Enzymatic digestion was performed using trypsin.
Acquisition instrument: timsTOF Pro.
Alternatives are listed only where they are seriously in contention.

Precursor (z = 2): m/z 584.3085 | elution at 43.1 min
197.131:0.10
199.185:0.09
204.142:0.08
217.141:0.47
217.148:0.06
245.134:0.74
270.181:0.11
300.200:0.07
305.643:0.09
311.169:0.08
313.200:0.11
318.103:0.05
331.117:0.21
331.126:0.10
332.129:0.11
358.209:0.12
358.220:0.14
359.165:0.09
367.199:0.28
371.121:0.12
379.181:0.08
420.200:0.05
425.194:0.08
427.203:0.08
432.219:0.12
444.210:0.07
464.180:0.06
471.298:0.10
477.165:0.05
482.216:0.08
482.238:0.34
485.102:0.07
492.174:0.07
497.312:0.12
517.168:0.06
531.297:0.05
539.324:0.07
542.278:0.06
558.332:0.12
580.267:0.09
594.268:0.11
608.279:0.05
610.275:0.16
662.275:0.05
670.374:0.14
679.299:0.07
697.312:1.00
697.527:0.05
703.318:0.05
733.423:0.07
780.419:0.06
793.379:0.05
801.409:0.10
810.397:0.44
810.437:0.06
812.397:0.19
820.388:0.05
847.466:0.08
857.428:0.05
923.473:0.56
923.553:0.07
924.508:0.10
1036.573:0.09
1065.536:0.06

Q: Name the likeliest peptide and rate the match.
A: MLLLSQDYGK
Confidence: 0.99
Close rivals: nothing close

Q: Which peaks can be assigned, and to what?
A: 217.14 a2 | 245.13 b2 | 305.64 y5(2+) | 331.13 int. SQD | 358.22 b3 | 367.20 y3 | 444.21 int. LSQD | 471.30 b4 | 482.22 y4 | 558.33 b5 | 610.28 y5 | 679.30 y6-H2O | 697.31 y6 | 793.38 y7-NH3 | 801.41 b7 | 810.40 y7 | 923.47 y8 | 1036.57 y9

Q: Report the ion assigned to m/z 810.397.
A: You are looking at y7 at m/z 810.397, which corresponds to the last 7 residues (LSQDYGK), charge 1+.

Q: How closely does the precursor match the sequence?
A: The computed m/z is 584.3075; the error is therefore +1.6 ppm.